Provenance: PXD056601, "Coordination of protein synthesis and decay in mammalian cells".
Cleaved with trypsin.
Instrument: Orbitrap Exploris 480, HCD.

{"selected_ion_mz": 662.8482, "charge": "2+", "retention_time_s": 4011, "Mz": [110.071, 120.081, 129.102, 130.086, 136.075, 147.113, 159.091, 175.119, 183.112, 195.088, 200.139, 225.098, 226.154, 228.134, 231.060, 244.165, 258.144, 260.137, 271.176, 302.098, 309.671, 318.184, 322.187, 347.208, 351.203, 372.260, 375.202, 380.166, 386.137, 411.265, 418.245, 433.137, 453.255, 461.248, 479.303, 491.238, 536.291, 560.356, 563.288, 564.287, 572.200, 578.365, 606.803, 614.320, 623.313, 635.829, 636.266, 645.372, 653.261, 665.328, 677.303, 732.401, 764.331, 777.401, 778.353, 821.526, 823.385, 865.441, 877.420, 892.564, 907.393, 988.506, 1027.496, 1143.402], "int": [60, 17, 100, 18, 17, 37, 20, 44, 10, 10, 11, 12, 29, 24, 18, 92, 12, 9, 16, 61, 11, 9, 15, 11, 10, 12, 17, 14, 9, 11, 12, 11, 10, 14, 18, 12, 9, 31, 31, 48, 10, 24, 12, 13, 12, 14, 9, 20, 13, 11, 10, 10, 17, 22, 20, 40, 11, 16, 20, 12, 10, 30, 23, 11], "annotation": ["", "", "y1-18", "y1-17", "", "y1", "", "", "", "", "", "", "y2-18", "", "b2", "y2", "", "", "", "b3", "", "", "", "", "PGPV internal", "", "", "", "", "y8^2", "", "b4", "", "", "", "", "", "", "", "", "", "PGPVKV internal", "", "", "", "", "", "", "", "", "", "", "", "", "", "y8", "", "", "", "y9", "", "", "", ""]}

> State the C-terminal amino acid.
Residue: lysine (K).

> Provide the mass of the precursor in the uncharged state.
It is 1323.682 Da, since (m/z − 1.00728) × 2 gives that value.

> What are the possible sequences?
DDAMAPGPVKVPK
Est. probability: 98%
Probably co-isolated: LAHGGQVNLDMEDHRDEDFVKPK, charge 4, m/z 663.32; its peaks: 322.187 b3, 372.260 y3, 564.287 b6, 777.401 b8